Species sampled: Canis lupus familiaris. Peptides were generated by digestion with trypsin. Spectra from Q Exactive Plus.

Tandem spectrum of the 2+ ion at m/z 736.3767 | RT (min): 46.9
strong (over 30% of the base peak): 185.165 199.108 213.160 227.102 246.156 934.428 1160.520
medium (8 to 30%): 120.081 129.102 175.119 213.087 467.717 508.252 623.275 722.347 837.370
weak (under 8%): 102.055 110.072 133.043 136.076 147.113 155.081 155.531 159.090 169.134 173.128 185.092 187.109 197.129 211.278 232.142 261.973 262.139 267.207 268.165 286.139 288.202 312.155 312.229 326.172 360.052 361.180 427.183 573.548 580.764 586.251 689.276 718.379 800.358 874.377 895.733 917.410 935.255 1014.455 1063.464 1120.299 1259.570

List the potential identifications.
LVVPEPDVDFDAR [99%]

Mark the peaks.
{"175.119": "y(1)", "246.156": "y(2)", "361.180": "y(3)", "508.252": "y(4)", "623.275": "y(5)", "722.347": "y(6)", "837.370": "y(7)", "934.428": "y(8)", "467.717": "y(8)²⁺", "1063.464": "y(9)", "1160.520": "y(10)", "580.764": "y(10)²⁺", "213.160": "b(2)", "312.229": "b(3)", "917.410": "y(8)-NH3", "185.165": "a(2)", "169.134": "internal-VP-CO", "185.092": "internal-PD-CO", "197.129": "internal-VP", "199.108": "internal-PE-CO", "213.087": "internal-PD", "227.102": "internal-PE", "312.155": "internal-PDV", "326.172": "internal-VPE", "427.183": "internal-PDVD", "689.276": "internal-PDVDFD", "102.055": "imm. E", "120.081": "imm. F"}

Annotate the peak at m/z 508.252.
m/z 508.252 = y(4); the last 4 residues (FDAR), charge 1+.

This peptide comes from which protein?
EMILIN-2 (EMILIN2, A0A8C0RW19), residues 2397 to 2409.

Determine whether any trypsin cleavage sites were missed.
There are none.

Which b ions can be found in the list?
b2 and b3.